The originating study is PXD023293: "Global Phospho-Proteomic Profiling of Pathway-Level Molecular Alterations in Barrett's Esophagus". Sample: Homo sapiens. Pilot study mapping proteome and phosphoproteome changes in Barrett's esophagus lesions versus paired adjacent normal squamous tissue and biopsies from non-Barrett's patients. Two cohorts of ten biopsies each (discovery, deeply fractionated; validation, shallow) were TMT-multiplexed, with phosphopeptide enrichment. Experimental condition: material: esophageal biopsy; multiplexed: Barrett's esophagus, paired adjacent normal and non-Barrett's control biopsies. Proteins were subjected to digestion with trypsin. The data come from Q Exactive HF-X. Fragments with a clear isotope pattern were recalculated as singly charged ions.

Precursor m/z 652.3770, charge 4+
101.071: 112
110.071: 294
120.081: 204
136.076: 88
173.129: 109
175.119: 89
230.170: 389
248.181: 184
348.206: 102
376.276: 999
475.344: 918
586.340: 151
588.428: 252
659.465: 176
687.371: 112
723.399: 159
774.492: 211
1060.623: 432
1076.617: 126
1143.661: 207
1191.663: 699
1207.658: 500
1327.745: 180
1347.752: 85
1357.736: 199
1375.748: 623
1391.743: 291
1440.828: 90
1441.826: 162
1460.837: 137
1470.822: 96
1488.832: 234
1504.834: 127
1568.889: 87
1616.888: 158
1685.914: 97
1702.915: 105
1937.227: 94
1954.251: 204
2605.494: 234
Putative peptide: [TMT6plex]-MNK[TMT6plex]EVM[Oxidation]PSIQSLDALVK[TMT6plex]
Posterior probability: 60%
Competing matches: [TMT6plex]-M[Oxidation]NK[TMT6plex]EVMPSIQSLDALVK[TMT6plex] (35%)
The fragments leave the site open.
Protein's organism: Homo sapiens | Precursor neutral mass: 2605.479 Da
Peaks accounted for, taking the likeliest candidate: 376.276 (y1), 475.344 (y2), 1207.658 (b6), 1060.623 (b5), 230.170 (whole tag), 1391.743 (b8), 588.428 (y3), 774.492 (y5), 1143.661 (b6-CH4SO), 1327.745 (b8-CH4SO), 659.465 (y4), 1504.834 (b9), 101.071 (immonium Q), 687.371 (b8-H2O 2+), 1440.828 (b9-CH4SO), 1568.889 (b10-CH4SO)